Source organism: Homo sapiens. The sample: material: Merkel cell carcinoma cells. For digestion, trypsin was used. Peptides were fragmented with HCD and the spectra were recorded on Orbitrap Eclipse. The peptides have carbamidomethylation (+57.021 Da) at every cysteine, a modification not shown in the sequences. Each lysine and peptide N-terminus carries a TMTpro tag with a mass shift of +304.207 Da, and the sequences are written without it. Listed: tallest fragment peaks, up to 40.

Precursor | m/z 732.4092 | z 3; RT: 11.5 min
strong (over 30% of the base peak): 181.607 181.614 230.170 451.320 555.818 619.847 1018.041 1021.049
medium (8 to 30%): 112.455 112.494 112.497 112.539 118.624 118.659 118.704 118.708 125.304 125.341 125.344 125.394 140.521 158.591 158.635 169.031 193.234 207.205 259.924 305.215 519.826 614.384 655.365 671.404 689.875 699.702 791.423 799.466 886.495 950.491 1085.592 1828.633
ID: KEEDQASQGYK [firm]
PTMs: only the fixed ones
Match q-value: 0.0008
Protein: Rho GTPase-activating protein 35 (ARHGAP35, Q9NRY4)
Species: Homo sapiens
Order not shown by the fragments: K1-D4
Fragment ions: y1 (451.320); y2 (614.384); y3 (671.404); y4 (799.466); y5 (886.495); y7 (1085.592); b4++ (555.818); b5++ (619.847); b6++ (655.365); b9++ (791.423); b7-H2O++ (689.875); intact tag (305.215)